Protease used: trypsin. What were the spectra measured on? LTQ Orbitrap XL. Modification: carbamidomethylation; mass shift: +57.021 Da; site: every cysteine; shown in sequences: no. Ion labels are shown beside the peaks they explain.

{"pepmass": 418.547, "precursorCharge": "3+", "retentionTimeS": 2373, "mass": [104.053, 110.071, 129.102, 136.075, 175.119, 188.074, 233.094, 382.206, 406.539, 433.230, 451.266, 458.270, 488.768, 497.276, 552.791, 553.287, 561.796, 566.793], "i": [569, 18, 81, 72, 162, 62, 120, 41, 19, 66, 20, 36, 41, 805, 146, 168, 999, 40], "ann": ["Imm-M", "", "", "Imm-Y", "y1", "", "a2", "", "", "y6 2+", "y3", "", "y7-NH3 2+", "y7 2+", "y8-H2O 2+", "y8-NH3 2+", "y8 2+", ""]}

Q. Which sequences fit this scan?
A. MEKREELYR, probability 99%

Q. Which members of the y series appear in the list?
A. y1, y3, y6, y7 and y8.

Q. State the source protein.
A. Phosphoribosylaminoimidazole-succinocarboxamide synthase (purC, Q88NG9), residues 1 to 9.